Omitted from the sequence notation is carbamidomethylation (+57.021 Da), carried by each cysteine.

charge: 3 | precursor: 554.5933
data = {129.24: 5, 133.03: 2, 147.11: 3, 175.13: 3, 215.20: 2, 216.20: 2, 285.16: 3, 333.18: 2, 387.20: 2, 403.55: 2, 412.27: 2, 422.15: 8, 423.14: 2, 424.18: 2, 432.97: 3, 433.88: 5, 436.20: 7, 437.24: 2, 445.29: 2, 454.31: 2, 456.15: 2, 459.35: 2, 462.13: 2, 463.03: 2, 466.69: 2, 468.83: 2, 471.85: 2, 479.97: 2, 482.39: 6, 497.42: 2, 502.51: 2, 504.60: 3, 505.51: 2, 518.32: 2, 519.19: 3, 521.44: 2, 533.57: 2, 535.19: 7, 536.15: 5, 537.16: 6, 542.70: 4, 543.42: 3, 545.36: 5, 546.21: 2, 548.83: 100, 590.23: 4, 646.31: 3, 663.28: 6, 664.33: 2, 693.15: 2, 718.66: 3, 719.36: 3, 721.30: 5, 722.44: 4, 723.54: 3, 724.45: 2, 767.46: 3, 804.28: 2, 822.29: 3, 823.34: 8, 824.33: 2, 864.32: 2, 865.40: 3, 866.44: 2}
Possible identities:
  QPARPGMTCQLSCR: very strong, 99%
Chemical formula: C65H112N24O21S3 | Theoretical neutral mass: 1660.7596 Da | Bonds covered: 6 of 13 | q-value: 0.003 | Residues whose order the peaks leave open: P2-T8, S12-C13
Annotated peaks:
175.13,y1+
422.15,y3+
423.14,y3+ isotope
436.20,b4-NH3+
437.24,b4-NH3+ isotope
535.19,y4+
548.83,precursor-H2O+++
590.23,b6-NH3+
646.31,y5-NH3+
663.28,y5+
767.46,y13++
823.34,y6+
824.33,y6+ isotope

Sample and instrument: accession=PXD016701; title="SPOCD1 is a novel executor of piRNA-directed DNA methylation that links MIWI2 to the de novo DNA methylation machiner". Species of origin: Mus musculus. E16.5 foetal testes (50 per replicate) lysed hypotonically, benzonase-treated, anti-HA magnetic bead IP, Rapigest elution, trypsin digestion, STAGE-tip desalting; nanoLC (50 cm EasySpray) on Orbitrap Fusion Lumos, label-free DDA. Experimental condition: material: foetal testis; time: embryonic day 16.5; genotype: Spocd1 HA-tagged (Spocd1HA/+); treatment: benzonase; extract: anti-HA immunoprecipitation. The proteins underwent trypsin digestion. MS/MS on Orbitrap Fusion Lumos, fragmentation by HCD. Low-resolution MS/MS; allow 0.5 m/z on fragment masses.